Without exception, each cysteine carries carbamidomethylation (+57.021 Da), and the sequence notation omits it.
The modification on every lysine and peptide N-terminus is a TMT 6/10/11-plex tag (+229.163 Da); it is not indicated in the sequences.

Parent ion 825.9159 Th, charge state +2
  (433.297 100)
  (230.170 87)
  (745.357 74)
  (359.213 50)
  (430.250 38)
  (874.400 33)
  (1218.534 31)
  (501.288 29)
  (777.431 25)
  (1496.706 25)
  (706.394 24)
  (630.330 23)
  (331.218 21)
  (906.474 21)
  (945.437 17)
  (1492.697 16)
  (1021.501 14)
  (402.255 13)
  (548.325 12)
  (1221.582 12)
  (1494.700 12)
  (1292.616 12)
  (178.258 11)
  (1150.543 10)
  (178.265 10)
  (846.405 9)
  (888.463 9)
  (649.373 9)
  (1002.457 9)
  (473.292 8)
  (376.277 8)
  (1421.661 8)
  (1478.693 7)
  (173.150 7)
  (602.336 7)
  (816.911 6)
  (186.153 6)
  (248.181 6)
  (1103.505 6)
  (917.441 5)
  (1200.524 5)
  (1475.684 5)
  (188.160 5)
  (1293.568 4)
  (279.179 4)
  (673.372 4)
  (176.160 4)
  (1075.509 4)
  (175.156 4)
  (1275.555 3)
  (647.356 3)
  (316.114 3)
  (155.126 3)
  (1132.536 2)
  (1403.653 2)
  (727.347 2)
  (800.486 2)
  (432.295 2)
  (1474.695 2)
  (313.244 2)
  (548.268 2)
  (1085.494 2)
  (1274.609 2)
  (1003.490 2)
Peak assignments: 376.277 (y1+ +K), 433.297 (y2+ +G), 548.325 (y3+ +D), 649.373 (y4+ +T), 706.394 (y5+ +G), 777.431 (y6+ +A), 906.474 (y7+ +E), 1021.501 (y8+ +D), 1150.543 (y9+ +E), 1221.582 (y10+ +A), 1292.616 (y11+ +A), 359.213 (b1+ +E), 430.250 (b2+ +A), 501.288 (b3+ +A), 630.330 (b4+ +E), 745.357 (b5+ +D), 874.400 (b6+ +E), 945.437 (b7+ +A), 1002.457 (b8+ +G), 1103.505 (b9+ +T), 1218.534 (b10+ +D), 1275.555 (b11+ +G), 888.463 (y7-H2O+), 1003.490 (y8-H2O+), 1132.536 (y9-H2O+), 1274.609 (y11-H2O+), 727.347 (b5-H2O+), 1085.494 (b9-H2O+), 1200.524 (b10-H2O+), 331.218 (a1+), 402.255 (a2+), 473.292 (a3+), 602.336 (a4+), 846.405 (a6+), 917.441 (a7+), 1075.509 (a9+), 816.911 (precursor-H2O++), 316.114 (int(AED)), 230.170 (cleaved tag)
Ranked matches:
1) EAAEDEAGTDGK [99%]
Monoisotopic mass: 1649.8150 Da | Precursor mass error: +1.4 ppm | Bonds covered: 11 of 11 | Order taken from the database: none

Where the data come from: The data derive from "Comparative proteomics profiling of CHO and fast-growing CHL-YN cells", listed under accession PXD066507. Biological source: Cricetulus griseus. Experimental condition: tmt channels: CHO-K1-IgG cells, CHL-YN-IgG cells, lung tissue (triplicates); fraction: 12. Protease: trypsin. Fragmentation was carried out by HCD, with Orbitrap Fusion Lumos as the instrument.